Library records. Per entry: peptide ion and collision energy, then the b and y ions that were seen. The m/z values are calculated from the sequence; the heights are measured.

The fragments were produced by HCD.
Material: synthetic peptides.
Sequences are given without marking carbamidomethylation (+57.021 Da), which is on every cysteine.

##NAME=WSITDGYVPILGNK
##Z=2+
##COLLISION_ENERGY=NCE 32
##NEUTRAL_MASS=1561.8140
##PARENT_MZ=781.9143
Product m/z,height,annotation
147.11,50,y1
261.16,60,y2
274.12,250,b2
318.18,190,y3
387.20,20,b3
431.26,240,y4
488.25,20,b4
544.35,20,y5
603.28,10,b5
641.40,999,y6
740.47,180,y7
903.53,60,y8
960.55,210,y9
1075.58,190,y10
1176.63,320,y11
1289.71,80,y12
1376.74,80,y13

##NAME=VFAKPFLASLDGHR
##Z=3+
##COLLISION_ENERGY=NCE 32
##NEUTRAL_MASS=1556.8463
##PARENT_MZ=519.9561
Product m/z,height,annotation
175.12,360,y1
185.10,40,y3++
242.62,50,y4++
247.14,340,b2
272.17,20,b5++
299.16,150,y5++
312.18,60,y2
318.18,80,b3
342.67,190,y6++
369.20,839,y3
378.19,100,y7++
402.24,70,b7++
437.76,30,b8++
446.28,30,b4
481.28,40,b9++
484.23,999,y4
508.27,30,y9++
556.80,579,y10++
597.31,410,y5
620.84,160,y11++
656.36,200,y12++
684.34,869,y6
690.40,230,b6
729.90,200,y13++
755.38,599,y7
803.48,230,b7
868.46,210,y8
874.52,130,b8
961.55,100,b9
1015.53,80,y9
1112.58,490,y10

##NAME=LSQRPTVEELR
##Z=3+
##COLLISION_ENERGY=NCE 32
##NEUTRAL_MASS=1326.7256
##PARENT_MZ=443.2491
Product m/z,height,annotation
175.12,110,y1
201.12,40,b2
288.20,240,y2
417.25,50,y3
422.23,20,y7++
500.28,40,y8++
546.29,80,y4
564.31,270,y9++
607.83,999,y10++
645.36,20,y5
683.38,20,b6
746.40,10,y6
843.46,110,y7
1040.54,10,b9

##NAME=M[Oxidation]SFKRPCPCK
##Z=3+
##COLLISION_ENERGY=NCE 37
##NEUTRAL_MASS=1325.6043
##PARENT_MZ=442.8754
Product m/z,height,annotation
147.11,460,y1
235.07,90,b2
307.14,350,y2
331.14,100,y5++
382.14,30,b3
404.20,999,y3
409.19,460,y6++
462.21,40,b7++
473.24,569,y7++
546.78,420,y8++
564.23,130,y4
590.29,320,y9++
661.28,320,y5
817.38,260,y6
945.48,100,y7

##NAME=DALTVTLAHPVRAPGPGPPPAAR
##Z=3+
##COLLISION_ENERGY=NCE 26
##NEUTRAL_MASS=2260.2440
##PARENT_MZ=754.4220
Product m/z,height,annotation
175.12,60,y1
187.07,60,b2
300.16,120,b3
381.72,20,y8++
401.20,160,b4
458.75,70,y10++
500.27,30,b5
572.32,60,y12++
601.32,60,b6
621.86,20,y13++
637.86,50,b12++
670.38,809,y14++
673.38,70,b13++
714.40,40,b7
738.91,999,y15++
750.42,60,b15++
762.43,20,y8
774.43,689,y16++
785.44,80,b8
827.46,40,b17++
830.97,300,y17++
881.50,839,y18++
916.50,50,y10
922.50,130,b9
931.03,320,y19++
973.04,30,b20++
981.56,300,y20++
1038.10,40,y21++

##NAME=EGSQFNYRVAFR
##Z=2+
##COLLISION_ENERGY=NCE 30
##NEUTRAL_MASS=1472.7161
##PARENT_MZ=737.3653
Product m/z,height,annotation
175.12,549,y1
187.07,20,b2
322.19,110,y2
393.22,170,y3
402.16,30,b4
406.23,30,y6++
463.25,40,y7++
492.29,130,y4
536.79,30,y8++
549.23,20,b5
600.82,40,y9++
644.33,30,y10++
672.84,999,y11++
982.44,80,b8
1152.54,90,b10
1299.61,280,b11

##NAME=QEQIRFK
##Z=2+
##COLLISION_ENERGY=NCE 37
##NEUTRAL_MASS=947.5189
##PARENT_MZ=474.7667
Product m/z,height,annotation
147.11,200,y1
258.11,190,b2
282.19,10,y4++
294.18,230,y2
328.18,300,b5++
346.22,40,y5++
386.17,30,b3
401.71,849,b6++
450.28,719,y3
563.37,709,y4
655.35,40,b5
691.42,999,y5
820.47,300,y6